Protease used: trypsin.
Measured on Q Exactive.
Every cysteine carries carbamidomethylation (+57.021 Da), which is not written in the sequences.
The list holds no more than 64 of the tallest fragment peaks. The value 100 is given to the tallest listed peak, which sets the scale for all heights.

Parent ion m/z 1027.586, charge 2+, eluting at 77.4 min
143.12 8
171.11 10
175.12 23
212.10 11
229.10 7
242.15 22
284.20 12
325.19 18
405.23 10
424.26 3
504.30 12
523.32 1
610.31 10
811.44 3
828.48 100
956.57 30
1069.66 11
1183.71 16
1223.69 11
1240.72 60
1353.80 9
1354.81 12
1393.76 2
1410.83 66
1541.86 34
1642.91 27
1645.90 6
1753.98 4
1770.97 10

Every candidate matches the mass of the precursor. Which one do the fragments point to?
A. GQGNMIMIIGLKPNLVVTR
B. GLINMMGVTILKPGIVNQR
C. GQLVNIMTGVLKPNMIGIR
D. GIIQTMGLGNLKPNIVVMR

D, namely GIIQTMGLGNLKPNIVVMR.

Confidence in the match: very strong, 99%
Matched peaks: [(175.12, "y1"), (405.23, "y3"), (504.30, "y4"), (828.48, "y7"), (956.57, "y8"), (1069.66, "y9"), (1183.71, "y10"), (1240.72, "y11"), (1353.80, "y12"), (1410.83, "y13"), (1541.86, "y14"), (1642.91, "y15"), (1770.97, "y16"), (171.11, "b2"), (284.20, "b3"), (1223.69, "y11-NH3"), (143.12, "a2"), (212.10, "internal-PN"), (242.15, "internal-IQ"), (325.19, "internal-PNI"), (424.26, "internal-PNIV"), (523.32, "internal-PNIVV"), (1354.81, "y12 isotope")]